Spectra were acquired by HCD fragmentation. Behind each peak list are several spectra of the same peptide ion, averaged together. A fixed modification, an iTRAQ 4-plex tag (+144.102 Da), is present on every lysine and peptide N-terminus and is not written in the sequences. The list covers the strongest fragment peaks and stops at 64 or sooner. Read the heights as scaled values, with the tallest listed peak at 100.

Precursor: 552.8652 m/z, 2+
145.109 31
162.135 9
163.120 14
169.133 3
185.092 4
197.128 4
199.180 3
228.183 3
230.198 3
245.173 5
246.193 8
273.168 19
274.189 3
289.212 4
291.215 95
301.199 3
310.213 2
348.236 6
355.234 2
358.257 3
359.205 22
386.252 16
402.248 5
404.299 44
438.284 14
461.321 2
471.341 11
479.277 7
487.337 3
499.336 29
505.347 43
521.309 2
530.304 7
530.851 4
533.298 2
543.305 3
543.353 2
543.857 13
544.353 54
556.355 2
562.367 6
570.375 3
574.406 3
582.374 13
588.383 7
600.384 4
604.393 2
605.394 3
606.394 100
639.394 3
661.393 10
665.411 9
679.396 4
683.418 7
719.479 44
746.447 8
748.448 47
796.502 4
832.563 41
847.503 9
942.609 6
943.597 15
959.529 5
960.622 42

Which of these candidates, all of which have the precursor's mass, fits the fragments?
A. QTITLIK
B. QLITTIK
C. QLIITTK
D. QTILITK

B, that is, QLITTIK.

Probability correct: 99%
Peak labels:
mz,ion
145.11,whole tag
245.17,a1
273.17,b1
274.19,y1-NH3
291.22,y1
358.26,a2
386.25,b2
404.30,y2
471.34,a3
487.34,y3-H2O
499.34,b3
505.35,y3
543.86,prec-H2O++
544.35,prec-NH3++
582.37,b4-H2O
588.38,y4-H2O
600.38,b4
606.39,y4
683.42,b5-H2O
719.48,y5
796.50,b6-H2O
832.56,y6